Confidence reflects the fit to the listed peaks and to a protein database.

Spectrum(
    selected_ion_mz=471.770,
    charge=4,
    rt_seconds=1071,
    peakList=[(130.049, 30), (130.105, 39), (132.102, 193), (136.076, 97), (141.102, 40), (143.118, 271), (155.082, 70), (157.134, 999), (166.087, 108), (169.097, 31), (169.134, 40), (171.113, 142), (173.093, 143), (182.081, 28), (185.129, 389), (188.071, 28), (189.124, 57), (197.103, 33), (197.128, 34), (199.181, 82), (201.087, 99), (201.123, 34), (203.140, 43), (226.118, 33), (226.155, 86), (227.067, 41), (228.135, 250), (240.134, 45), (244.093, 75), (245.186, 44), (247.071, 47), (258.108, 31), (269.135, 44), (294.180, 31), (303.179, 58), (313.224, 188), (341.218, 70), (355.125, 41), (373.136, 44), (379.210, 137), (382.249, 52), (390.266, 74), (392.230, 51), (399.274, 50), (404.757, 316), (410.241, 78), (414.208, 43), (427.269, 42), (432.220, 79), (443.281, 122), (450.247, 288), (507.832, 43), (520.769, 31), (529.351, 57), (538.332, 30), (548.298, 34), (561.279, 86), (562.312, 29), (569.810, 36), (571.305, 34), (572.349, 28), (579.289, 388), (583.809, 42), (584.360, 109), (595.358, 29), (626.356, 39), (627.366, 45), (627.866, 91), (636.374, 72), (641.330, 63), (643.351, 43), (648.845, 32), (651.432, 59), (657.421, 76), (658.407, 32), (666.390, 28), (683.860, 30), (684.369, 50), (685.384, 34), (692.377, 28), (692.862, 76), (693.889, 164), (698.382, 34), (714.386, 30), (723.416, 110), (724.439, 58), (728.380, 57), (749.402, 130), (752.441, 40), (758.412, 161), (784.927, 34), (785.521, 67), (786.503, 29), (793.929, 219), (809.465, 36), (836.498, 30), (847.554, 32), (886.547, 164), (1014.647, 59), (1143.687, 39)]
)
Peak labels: 157.134 -> a2, 185.129 -> b2, 793.929 -> y14(2+), 132.102 -> y1, 886.547 -> y8, 693.889 -> y12(2+), 758.412 -> y13(2+), 749.402 -> y13-18(2+), 627.866 -> y11-17(2+), 636.374 -> y11(2+), 1014.647 -> y9, 529.351 -> y5, 627.366 -> y11-18(2+), 373.136 -> int. EDQ, 507.832 -> y9(2+), 203.140 -> y2, 355.125 -> int. EDQ-18, 1143.687 -> y10, 685.384 -> y12-17(2+), 784.927 -> y14-18(2+), 572.349 -> y10(2+)
Peptide: ALLAEDQEKTKQRVAAL
ID confidence: 99%
Mods: none
Elemental formula: C81H142N24O27
Calculated monoisotopic mass: 1883.0476 Da
Matched intensity: 35%
Backbone bonds with an ion: 11 of 16
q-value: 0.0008
Protein match: OmpA-like domain-containing protein (NITMOv2_2507, A0A0K2GD97)
Location: 264-280
Taxon: Nitrospira moscoviensis
Observed mass: 1883.051 Da

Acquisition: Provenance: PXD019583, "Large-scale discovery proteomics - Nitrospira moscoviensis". Taxon: Nitrospira moscoviensis. Sample conditions: strain: M-1; genome: NZ_CP011801.1; material: cells; medium: NOB mineral salts medium with nitrite; setting: membrane bioreactor, steady state; extract: membrane protein fraction (DDM solubilised). Proteolytic enzyme: chymotrypsin. Instrument used: Q Exactive.